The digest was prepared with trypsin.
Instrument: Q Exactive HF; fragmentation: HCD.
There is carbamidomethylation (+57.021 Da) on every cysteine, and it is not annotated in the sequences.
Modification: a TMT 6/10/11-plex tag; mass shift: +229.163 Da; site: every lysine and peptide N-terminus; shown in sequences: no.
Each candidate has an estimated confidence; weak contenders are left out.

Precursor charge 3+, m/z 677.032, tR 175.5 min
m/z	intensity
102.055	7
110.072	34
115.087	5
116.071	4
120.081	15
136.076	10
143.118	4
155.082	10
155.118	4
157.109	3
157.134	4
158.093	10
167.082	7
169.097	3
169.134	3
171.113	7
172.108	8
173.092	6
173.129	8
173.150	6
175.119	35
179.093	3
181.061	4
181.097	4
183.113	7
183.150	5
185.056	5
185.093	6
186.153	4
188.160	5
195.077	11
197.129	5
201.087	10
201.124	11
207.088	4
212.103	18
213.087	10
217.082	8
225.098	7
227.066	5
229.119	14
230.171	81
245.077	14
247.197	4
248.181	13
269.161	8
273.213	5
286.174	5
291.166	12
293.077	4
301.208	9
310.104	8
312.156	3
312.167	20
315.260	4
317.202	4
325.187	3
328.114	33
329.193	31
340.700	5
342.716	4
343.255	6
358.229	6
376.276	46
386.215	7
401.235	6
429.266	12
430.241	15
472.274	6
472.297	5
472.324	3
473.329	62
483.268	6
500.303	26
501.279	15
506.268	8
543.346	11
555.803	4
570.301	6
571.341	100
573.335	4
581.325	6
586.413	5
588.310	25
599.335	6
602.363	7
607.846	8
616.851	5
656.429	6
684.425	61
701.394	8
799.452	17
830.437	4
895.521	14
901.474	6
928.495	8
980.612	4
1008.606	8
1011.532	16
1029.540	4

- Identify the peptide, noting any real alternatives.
  AQAAIDETVAEISATPGR
Confidence in the match: almost certain
Could also be: nothing close

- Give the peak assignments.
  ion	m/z
immonium E	102.055
y1-H2O	157.109
y1-NH3	158.093
y1	175.119
cleaved tag	230.171
a1	273.213
b1	301.208
y3-NH3	312.167
y3	329.193
b2	429.266
y4	430.241
b3	500.303
y5	501.279
a4	543.346
y6-H2O	570.301
b4	571.341
y6	588.310
a5	656.429
b5	684.425
y7	701.394
b6	799.452
y8	830.437
y9	901.474
b7	928.495
b8-H2O	1011.532
b8	1029.540

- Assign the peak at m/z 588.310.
  The ion observed at m/z 588.310 is y6. It represents the last 6 residues (SATPGR), charge 1+.